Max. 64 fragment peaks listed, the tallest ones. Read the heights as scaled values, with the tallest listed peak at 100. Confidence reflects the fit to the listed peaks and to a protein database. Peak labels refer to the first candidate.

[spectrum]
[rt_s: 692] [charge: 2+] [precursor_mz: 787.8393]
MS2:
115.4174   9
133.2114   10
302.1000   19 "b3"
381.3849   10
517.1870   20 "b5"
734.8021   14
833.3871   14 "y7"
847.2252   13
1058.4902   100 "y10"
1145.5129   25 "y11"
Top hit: DGEQSPGATMSHTEK
Confidence in the match: 90%
Chemical formula: C62H99N19O27S
Theoretical neutral mass: 1573.6678 Da
Share of listed intensity explained: 76%
Protein: 2-isopropylmalate synthase (leuA, A1B9A2)
Location: 16-30
Protein's organism: Paracoccus denitrificans
Observed mass: 1573.664 Da
Order taken from the database: D1-E3, P6-A8, T9-K15

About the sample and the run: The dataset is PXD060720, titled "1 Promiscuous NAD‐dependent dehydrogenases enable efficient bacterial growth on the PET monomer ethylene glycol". The sample derives from Paracoccus denitrificans SD1. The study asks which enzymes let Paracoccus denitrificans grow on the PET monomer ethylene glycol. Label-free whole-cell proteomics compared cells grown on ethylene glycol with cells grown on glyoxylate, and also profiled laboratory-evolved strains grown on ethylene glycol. The protease here was trypsin. Fragmentation was carried out by HCD, with Orbitrap Exploris 480 as the instrument.